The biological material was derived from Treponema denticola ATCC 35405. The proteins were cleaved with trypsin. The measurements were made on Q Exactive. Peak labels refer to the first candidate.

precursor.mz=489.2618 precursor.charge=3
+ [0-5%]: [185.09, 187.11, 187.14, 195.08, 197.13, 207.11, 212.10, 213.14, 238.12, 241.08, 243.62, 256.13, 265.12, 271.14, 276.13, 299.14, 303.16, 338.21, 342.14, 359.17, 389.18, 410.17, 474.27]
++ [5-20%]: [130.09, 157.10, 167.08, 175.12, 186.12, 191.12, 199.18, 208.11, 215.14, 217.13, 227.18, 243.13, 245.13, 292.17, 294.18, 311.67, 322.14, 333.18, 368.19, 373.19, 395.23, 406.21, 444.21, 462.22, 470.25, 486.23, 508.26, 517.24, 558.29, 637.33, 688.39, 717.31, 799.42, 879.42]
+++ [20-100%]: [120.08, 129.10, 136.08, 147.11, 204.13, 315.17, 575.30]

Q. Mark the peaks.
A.
  147.11 y(1) +K
  204.13 y(2) +G
  333.18 y(3) +E
  462.22 y(4) +E
  575.30 y(5) +L
  688.39 y(6) +L
  292.17 b(2) +YK
  406.21 b(3) +N
  129.10 y(1)-H2O
  130.09 y(1)-NH3
  186.12 y(2)-H2O
  187.11 y(2)-NH3
  315.17 y(3)-H2O
  444.21 y(4)-H2O
  799.42 y(7)-NH3
  389.18 b(3)-NH3
  243.62 b(4)-NH3++
  558.29 b(9)-H2O++
  199.18 internal LL-CO
  212.10 internal NP
  215.14 internal LE-CO
  217.13 internal PF-CO
  227.18 internal LL
  243.13 internal LE
  245.13 internal PF
  276.13 internal FQ
  359.17 internal NPF
  373.19 internal PFQ
  120.08 F immonium
  136.08 Y immonium

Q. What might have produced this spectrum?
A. YKNPFQLLEEGK
Confidence: confident
Close rivals: none